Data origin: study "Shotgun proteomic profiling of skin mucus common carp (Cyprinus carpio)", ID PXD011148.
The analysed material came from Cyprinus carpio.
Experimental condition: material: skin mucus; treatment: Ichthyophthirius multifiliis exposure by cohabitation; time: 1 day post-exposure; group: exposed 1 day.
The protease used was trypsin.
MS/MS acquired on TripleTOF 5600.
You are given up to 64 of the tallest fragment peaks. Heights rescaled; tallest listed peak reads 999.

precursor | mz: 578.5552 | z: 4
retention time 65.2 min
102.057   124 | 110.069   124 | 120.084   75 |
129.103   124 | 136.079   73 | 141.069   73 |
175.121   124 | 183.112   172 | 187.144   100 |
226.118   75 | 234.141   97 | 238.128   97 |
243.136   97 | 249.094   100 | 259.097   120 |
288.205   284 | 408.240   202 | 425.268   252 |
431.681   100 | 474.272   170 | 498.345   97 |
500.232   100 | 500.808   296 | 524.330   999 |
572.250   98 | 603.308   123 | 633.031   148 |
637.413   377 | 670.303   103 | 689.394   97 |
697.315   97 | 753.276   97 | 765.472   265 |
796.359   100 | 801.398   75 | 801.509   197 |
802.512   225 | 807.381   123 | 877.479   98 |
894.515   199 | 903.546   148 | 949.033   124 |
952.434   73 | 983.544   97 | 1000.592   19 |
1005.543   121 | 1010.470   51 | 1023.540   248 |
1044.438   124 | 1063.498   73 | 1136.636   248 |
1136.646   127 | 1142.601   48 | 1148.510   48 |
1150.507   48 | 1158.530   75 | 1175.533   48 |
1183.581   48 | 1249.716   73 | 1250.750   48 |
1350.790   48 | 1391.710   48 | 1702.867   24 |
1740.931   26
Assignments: 524.330 y4 | 637.413 y5 | 288.205 y2 | 765.472 y6 | 425.268 y3 | 1023.540 y8 | 408.240 y3-NH3 | 894.515 y7 | 1136.646 y9 | 102.057 imm(E) | 110.069 imm(H) | 175.121 y1 | 1044.438 b9-H2O | 1005.543 y8-H2O | 431.681 b7++ | 500.232 int. LEEQ | 877.479 y7-NH3 | 243.136 int. LE | 1158.530 b10-NH3 | 136.079 imm(Y) | 1249.716 y10 | 1175.533 b10 | 1350.790 y11
Peptide: M(+15.99)SAYQHQVTILEEQIVHLR [confident, 99%]
PTMs: oxidation on M1; Precursor error: +5.5 ppm; Bond coverage: 12 of 18; Precursor neutral mass: 2310.192 Da; Order taken from the database: M1-Q7